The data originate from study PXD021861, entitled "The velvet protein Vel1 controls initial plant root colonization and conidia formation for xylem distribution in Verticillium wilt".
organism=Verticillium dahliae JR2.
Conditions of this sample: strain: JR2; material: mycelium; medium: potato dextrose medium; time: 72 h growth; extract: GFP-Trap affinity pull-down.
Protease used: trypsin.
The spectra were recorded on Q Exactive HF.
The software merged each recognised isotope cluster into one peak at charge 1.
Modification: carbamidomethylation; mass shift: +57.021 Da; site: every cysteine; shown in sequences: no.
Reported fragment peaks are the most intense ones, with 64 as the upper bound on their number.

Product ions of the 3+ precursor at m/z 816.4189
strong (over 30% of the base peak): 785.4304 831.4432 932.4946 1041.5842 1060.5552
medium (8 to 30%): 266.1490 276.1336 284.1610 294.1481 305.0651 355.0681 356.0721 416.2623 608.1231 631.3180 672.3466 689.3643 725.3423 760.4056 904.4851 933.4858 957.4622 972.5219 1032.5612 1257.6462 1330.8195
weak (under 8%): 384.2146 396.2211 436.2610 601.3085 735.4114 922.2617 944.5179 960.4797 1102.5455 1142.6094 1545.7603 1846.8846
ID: AIQTFGGAGVCQDTPLAASWAGIR (0.90)
Mods: only the fixed ones
Formula: C107H167N31O33S
Calculated monoisotopic mass: 2446.2063 Da
Share of listed intensity explained: 37%
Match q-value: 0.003
Measured neutral mass: 2446.235 Da
Order not shown by the fragments: A1-V10, C11-Q12, S19-W20, A21-R24
Annotated peaks:
* 396.2211 = b4-H2O
* 416.2623 = y4
* 601.3085 = b6-NH3
* 672.3466 = y6-NH3
* 689.3643 = y6
* 760.4056 = y7
* 831.4432 = y8
* 944.5179 = y9
* 1041.5842 = y10
* 1142.6094 = y11
* 1257.6462 = y12
* 1545.7603 = y14